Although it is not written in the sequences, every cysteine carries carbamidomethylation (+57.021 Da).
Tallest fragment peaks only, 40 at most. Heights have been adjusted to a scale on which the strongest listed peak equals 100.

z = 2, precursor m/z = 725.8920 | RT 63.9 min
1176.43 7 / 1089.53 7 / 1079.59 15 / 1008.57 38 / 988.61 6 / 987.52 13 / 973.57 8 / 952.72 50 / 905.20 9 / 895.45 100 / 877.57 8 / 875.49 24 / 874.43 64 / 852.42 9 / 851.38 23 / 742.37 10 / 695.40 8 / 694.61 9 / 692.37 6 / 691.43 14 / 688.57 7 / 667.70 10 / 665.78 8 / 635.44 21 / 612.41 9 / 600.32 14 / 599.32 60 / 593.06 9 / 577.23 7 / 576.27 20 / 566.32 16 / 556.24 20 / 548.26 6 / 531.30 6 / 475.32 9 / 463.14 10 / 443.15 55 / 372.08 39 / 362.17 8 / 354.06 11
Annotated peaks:
362.17  y3 +SQK
475.32  y4 +L
612.41  y5 +H
895.45  y7 +WP
1008.57  y8 +I
1079.59  y9 +A
372.08  b3 +[Formyl]-ETL
443.15  b4 +A
556.24  b5 +I
742.37  b6 +W
1089.53  b9 +PHL
691.43  y6-H2O
877.57  y7-H2O
531.30  y9-H2O^2
354.06  b3-H2O
First choice: [Formyl]-ETLAIWPHLSQK
Confidence: 85%
Modified residues: formylation on the N-terminus | Monoisotopic mass: 1449.7616 Da | Intensity explained: 45% | Bond coverage: 7 of 11 | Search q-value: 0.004 | Stretches of unproven order: E1-L3, S10-K12

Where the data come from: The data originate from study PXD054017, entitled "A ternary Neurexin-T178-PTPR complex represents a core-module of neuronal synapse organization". Species in the dataset: Mus musculus and Rattus norvegicus. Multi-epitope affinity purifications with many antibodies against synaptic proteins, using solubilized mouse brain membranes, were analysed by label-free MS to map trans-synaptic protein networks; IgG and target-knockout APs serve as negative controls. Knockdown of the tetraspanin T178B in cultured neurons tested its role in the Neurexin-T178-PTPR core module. Recorded for this sample: material: brain membrane fraction; treatment: affinity purification with anti-CAC1E; method: Orbitrap Elite, CID top10. Digestion was done with trypsin. Precursors were fragmented using CID. Expect fragment mass errors of up to 0.5 m/z.